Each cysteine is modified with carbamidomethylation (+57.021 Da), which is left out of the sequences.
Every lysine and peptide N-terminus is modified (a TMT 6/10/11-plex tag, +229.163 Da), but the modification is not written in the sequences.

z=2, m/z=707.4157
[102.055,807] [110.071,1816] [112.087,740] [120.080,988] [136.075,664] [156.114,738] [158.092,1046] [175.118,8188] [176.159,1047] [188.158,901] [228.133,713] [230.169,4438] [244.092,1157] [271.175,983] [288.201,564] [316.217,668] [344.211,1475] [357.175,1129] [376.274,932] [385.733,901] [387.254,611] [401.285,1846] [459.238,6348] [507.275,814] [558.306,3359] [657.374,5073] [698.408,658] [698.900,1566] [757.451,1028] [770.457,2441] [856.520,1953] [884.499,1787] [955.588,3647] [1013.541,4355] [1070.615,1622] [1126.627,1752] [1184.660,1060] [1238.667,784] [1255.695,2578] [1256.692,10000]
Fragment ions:
mz,ion
175.118,y1 +R
288.201,y2 +I
401.285,y3 +L
757.451,y6 +INE
856.520,y7 +V
955.588,y8 +V
1070.615,y9 +D
344.211,b1 +N
459.238,b2 +D
558.306,b3 +V
657.374,b4 +V
770.457,b5 +I
884.499,b6 +N
1013.541,b7 +E
1126.627,b8 +L
158.092,y1-17
271.175,y2-17
316.217,a1
698.408,p-18^2
698.900,p-17^2
228.133,int. IN
244.092,int. NE
357.175,int. INE
102.055,imm E
112.087,imm R-17
230.169,tag ion
Call: NDVVINELIR - 0.99
Mods: only the fixed ones
Theoretical neutral mass: 1412.8190 Da
Precursor error: -1.5 ppm
Share of listed intensity explained: 71%
Bonds covered: 9 of 9
Protein match: 26S proteasome non-ATPase regulatory subunit 7 (NEMVEDRAFT_v1g161920, A7RRK5)
Precursor neutral mass: 1412.817 Da
Residues whose order the peaks leave open: none

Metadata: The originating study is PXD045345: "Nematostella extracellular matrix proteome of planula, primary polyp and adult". The sample is from Nematostella vectensis. Sample conditions: material: decellularized mesoglea (extracellular matrix). The peptides result from digestion with trypsin. MS instrument: Q Exactive.